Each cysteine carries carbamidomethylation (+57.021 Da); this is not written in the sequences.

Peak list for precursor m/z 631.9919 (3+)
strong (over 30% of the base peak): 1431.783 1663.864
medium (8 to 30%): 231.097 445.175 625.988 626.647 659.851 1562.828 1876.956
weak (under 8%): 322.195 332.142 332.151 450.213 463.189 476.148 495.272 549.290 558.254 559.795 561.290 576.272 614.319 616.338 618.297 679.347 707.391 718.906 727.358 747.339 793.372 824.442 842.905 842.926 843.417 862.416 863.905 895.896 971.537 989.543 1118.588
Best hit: TETMISLEESINDKKR
Certainty: probable, 90%
Calculated monoisotopic mass: 1892.9513 Da
Precursor mass error: +1.3 ppm
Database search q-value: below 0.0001
Protein: Transcriptional regulator (BKM63_18305, A0A1B2U4Y1)
Residues: 135-150
Organism: Flavobacterium johnsoniae
Measured neutral mass: 1892.954 Da
Residues whose order the peaks leave open: T1-E2, E9-R16
Matched peaks:
b2	231.097
b3	332.142
b4-H2O	445.175
b4	463.189
y8^2+	495.272
b5-H2O	558.254
y9^2+	559.795
b5	576.272
y10^2+	616.338
p-H2O^3+	625.988
y11^2+	659.851
y12-H2O^2+	707.391
y8-H2O	971.537
y8	989.543
y9	1118.588
y12	1431.783
y13	1562.828
y14	1663.864

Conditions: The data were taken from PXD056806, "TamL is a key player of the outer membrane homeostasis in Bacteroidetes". Sample organism: Flavobacterium johnsoniae. For digestion, trypsin was used. Spectra from timsTOF Pro.